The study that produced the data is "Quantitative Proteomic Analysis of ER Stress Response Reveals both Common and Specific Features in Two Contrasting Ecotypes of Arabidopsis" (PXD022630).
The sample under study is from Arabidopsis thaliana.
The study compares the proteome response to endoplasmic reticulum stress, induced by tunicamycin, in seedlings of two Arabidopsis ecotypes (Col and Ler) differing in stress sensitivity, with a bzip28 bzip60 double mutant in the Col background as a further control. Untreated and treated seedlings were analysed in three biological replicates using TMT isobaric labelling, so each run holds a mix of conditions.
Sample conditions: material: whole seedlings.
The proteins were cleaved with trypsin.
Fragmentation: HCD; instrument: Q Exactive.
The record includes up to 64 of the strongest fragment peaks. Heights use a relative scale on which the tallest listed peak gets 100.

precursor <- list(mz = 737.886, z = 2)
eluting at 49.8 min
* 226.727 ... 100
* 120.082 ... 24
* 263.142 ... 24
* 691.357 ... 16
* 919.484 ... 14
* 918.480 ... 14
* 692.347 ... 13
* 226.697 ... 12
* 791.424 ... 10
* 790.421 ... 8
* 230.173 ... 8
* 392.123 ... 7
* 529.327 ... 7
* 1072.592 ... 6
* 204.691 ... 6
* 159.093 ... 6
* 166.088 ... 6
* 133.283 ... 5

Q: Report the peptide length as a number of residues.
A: It contains 11 residues.

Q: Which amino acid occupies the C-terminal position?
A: Phenylalanine, symbol F.

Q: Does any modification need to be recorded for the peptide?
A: Yes. Reportable: a TMT 6/10/11-plex tag on the N-terminus.

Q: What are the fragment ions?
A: y1 +F 166.088; y2 +P 263.142; b5 691.357; b6 +V 790.421; b7 +Q 918.480; imm(F) 120.082; tag ion 230.173; b7 13C 919.484

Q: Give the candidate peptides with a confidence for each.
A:
- [TMT6plex]-SESSAVQFFPF (0.99)

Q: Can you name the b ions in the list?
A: b5, b6 and b7.

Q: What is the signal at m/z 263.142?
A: Ion: y2. m/z: 263.142. Corresponds to the last 2 residues (PF), charge 1+.